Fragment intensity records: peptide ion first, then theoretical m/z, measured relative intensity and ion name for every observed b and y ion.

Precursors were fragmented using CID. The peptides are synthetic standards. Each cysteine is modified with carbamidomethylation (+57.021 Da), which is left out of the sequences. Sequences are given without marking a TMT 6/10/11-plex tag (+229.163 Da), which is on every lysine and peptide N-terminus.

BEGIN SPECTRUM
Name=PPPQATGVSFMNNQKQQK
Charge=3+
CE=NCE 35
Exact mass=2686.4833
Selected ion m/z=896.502
m/z,Relative (%),ion
316.700,5,y3 2+
327.223,1,b1
376.276,15,y1
495.329,3,y4 2+
504.334,7,y2
559.358,5,y5 2+
616.380,7,y6 2+
632.393,10,y3
649.387,7,b4
673.401,7,y7 2+
720.424,10,b5
738.922,14,y8 2+
812.456,8,y9 2+
821.472,15,b6
855.972,25,y10 2+
878.493,38,b7
905.506,1,y11 2+
934.017,10,y12 2+
977.562,11,b8
984.540,8,y13 2+
989.651,7,y4
1020.059,15,y14 2+
1028.556,15,b15 2+
1064.594,5,b9
1084.088,5,y15 2+
1092.585,11,b16 2+
1117.709,5,y5
1132.615,27,y16 2+
1156.615,15,b17 2+
1181.141,100,y17 2+
1211.662,5,b10
1231.752,7,y6
1342.703,4,b11
1345.795,7,y7
1456.746,1,b12
1476.836,11,y8
1570.789,3,b13
1623.904,3,y9
1698.847,3,b14
1710.936,5,y10
END SPECTRUM